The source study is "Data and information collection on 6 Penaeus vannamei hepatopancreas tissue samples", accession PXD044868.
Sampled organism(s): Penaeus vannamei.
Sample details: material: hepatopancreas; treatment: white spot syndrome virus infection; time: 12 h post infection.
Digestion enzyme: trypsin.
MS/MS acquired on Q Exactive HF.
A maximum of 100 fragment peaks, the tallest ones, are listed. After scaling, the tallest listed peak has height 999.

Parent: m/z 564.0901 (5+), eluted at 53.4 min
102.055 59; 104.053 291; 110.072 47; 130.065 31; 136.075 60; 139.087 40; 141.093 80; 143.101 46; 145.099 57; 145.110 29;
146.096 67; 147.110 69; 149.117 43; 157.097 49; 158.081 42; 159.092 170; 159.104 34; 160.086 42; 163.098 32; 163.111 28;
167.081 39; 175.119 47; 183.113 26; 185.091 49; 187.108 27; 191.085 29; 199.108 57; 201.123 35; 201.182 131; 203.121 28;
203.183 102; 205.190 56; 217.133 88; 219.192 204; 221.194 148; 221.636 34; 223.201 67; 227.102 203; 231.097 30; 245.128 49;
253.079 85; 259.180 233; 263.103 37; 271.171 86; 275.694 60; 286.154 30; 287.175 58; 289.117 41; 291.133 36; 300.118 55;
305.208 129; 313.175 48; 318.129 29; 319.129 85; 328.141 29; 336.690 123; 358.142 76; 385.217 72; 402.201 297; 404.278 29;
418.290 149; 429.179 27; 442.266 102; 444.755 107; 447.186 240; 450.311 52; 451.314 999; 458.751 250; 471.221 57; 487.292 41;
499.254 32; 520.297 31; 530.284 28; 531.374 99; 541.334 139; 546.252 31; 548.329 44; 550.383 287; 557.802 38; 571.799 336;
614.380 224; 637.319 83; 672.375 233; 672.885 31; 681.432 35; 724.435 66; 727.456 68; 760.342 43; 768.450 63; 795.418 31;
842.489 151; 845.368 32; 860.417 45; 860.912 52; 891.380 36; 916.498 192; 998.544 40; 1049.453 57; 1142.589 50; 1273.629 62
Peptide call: (+304.21)-HVMPFPEMPSFDVTESMVK(+304.21)
Reliability: confident
Chemical formula: C113[13C]14H198N28[15N]2O35S3; Calculated monoisotopic mass: 2815.4208 Da; Precursor mass error: -2.4 ppm; Intensity explained: 48%; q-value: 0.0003; Source protein: Angiotensin-converting enzyme (C7M84_002895, A0A3R7PPB7); Position in protein: 246-264; Organism: Penaeus vannamei
Fragment assignments: 451.314 [y1], 550.383 [y2], 275.694 [y2++], 681.432 [y3], 768.450 [y4], 998.544 [y6], 442.266 [b1], 221.636 [b1++], 541.334 [b2], 271.171 [b2++], 672.375 [b3], 336.690 [b3++], 385.217 [b4++], 916.498 [b5], 458.751 [b5++], 1142.589 [b7], 571.799 [b7++], 1273.629 [b8], 637.319 [b8++], 860.417 [b12++], 300.118 [int(TES-H2O)], 318.129 [int(TES)], 358.142 [int(PEM)], 447.186 [int(PSFD)], 471.221 [int(PFPE)], 546.252 [int(PSFDV)], 102.055 [E immonium], 104.053 [M immonium], 110.072 [H immonium], 305.208 [cleaved tag], 860.912 [b12++ M+1]